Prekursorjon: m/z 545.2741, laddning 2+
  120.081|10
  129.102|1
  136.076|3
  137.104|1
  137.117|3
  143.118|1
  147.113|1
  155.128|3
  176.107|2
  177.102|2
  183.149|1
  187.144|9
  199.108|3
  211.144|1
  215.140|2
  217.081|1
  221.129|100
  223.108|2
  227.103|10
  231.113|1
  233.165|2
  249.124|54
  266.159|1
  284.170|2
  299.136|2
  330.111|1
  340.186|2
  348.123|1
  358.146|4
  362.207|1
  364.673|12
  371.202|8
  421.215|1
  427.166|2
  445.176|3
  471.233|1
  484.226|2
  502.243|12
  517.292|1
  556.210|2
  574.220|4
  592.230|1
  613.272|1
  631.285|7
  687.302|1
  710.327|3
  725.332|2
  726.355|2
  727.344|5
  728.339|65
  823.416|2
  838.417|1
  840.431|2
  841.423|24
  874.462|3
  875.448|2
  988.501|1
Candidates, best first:
  TFLPEMSEK[+8.0142] (99%)
Monoisotopic mass: 1088.5303 Da
Precursor error: +3.0 ppm
Share of listed intensity explained: 86%
Backbone bonds with an ion: 7 of 8
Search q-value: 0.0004
Precursor neutral mass: 1088.534 Da
Fragment matches: immonium F = 120.081, y1-H2O = 137.117, y1 = 155.128, internal LP-CO = 183.149, internal PE-CO = 199.108, internal LP = 211.144, internal SE = 217.081, a2 = 221.129, internal PE = 227.103, b2-H2O = 231.113, b2 = 249.124, y2-H2O = 266.159, y2 = 284.170, internal EMS-H2O = 330.111, internal LPE = 340.186, internal EMS = 348.123, internal PEM = 358.146, b3 = 362.207, y6^2+ = 364.673, y3 = 371.202, y7^2+ = 421.215, internal PEMS = 445.176, y4 = 502.243, internal PEMSE = 574.220, y5-H2O = 613.272, y5 = 631.285, y6-H2O = 710.327, y6 = 728.339, y7-H2O = 823.416, y7 = 841.423

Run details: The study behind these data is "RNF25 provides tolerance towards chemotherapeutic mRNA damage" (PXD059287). This one is from Homo sapiens. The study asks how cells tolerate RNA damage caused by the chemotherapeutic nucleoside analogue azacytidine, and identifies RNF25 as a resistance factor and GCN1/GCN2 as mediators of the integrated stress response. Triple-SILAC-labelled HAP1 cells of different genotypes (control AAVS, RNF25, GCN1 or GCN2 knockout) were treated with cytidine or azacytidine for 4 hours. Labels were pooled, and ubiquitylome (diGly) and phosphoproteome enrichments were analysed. Recorded for this sample: strain: HAP1; material: cells; dose: 5 µM; time: 4 hours; extract: diGly (ubiquitin remnant) peptide enrichment. Proteolysis was carried out with trypsin. Which instrument and fragmentation? Q Exactive Plus and HCD.